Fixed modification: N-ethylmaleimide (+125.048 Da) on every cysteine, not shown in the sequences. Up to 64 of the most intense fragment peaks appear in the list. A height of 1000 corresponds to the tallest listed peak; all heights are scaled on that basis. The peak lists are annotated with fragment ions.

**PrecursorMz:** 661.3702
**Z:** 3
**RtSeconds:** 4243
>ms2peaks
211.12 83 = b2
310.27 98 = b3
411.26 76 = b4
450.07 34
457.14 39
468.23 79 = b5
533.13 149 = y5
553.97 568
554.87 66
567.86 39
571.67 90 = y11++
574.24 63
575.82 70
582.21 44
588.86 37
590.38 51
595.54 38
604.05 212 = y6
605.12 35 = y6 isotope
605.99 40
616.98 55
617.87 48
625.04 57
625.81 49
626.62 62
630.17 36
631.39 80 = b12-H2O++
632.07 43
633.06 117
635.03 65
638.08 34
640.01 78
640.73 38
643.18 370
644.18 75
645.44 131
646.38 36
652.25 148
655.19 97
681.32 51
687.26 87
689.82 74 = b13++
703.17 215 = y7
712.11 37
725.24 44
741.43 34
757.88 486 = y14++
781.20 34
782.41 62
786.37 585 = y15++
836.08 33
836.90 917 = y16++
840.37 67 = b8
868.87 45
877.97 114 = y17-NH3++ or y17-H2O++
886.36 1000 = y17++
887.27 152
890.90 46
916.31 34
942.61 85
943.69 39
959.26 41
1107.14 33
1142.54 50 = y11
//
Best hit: PLVTGPFKPENVVAGESIK [confident]
Modifications: none
Bond coverage: 8 of 18
Neutral mass: 1981.089 Da
Order not fixed by the main ion series: P1-L2, P6-K8, P9-V12, G15-K19

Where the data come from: Digestion: trypsin. The fragmentation method was CID, and the measurements were made on Orbitrap Fusion Lumos. MS2 resolution: low (0.5 m/z tolerance).